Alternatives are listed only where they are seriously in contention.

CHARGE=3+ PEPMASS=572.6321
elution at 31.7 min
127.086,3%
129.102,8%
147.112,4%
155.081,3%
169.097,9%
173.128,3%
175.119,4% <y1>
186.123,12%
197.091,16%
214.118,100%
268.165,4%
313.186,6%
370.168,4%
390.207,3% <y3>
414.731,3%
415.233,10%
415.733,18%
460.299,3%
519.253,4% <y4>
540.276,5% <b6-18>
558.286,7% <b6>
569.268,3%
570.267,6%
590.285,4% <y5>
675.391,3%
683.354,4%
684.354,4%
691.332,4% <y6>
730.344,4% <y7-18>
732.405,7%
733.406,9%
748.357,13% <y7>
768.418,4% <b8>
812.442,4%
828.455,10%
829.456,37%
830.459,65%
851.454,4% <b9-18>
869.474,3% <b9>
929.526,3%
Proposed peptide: KASSPSPLTVGTAESQR (good, 90%)
Modified residues: none
Chemical formula: C71H122N22O27
Precursor mass error: -6.1 ppm
Backbone bonds with an ion: 9 of 16
Taxon: Mus musculus
Neutral mass: 1714.874 Da
Stretches of unproven order: K1-S6, P7-L8, S15-Q16

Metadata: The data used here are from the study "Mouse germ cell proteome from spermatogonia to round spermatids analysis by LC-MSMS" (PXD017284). The sample material stems from Mus musculus. Conditions of this sample: material: male germ cells; fraction: fraction 3. The enzyme used for digestion was trypsin. These are HCD spectra acquired on Q Exactive HF.